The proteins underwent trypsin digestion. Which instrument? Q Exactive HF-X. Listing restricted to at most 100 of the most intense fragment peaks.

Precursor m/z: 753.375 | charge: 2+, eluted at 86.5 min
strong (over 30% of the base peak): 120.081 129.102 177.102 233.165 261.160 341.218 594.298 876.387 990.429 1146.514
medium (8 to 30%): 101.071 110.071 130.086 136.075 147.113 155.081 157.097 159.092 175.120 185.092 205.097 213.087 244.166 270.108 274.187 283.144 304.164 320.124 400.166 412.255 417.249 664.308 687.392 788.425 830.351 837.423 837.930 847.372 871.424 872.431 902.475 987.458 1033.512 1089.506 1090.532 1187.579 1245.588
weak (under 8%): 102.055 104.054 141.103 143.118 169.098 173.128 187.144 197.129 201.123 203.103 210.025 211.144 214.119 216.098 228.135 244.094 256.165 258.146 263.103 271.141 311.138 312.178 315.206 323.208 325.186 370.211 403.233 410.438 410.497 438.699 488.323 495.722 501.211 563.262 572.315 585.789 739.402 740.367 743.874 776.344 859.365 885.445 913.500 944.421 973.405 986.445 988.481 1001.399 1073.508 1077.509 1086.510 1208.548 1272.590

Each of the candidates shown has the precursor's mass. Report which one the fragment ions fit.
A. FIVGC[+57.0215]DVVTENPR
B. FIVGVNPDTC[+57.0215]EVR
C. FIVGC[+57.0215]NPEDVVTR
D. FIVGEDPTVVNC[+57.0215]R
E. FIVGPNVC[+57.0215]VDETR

Pick B, FIVGVNPDTC[+57.0215]EVR.

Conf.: 99%
Assigned peaks:
imm E	102.055
imm F	120.081
y1	175.120
a2	233.165
int VGV	256.165
b2	261.160
int GVN	271.141
y2	274.187
int VGVN	370.211
y3	403.233
b4	417.249
y7^2+	438.699
y8^2+	495.722
y4	563.262
y5	664.308
y7-17	859.365
y7	876.387
y8-17	973.405
y8	990.429
y9	1089.506
y10	1146.514
y11	1245.588